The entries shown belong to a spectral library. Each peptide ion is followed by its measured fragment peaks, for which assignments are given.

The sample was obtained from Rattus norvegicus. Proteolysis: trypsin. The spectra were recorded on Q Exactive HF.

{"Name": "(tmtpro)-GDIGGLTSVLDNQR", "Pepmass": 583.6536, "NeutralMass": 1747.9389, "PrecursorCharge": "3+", "mz_values": [110.071,120.081,141.102,169.097,175.119,216.098,230.170,298.140,305.214,323.225,417.220,433.273,451.320,477.263,532.247,562.352,580.366,590.348,645.331,647.369,651.400,679.410,704.390,732.458,744.400,745.402,748.453,760.453,789.479,817.473,818.477,831.432,832.435,839.441,861.497,889.495,932.479,933.482,1002.580,1200.712], "intensity_values": [0.080,0.084,0.139,0.124,0.052,0.062,0.043,0.038,0.059,0.059,0.149,0.060,0.216,0.363,0.128,0.081,0.276,0.177,0.274,1.000,0.326,0.093,0.606,0.110,0.056,0.071,0.890,0.398,0.053,0.055,0.057,0.085,0.126,0.071,0.096,0.808,0.045,0.092,0.073,0.047], "assignment": ["","","","","y1","","","","intact tag","","y3","","","b2","y4","a3","","b3","y5","b4","","","b5","","y6","","","","a6","b6","b6 isotope","y7","","","","","y8","","",""]}
Estimated confidence: confident, 99%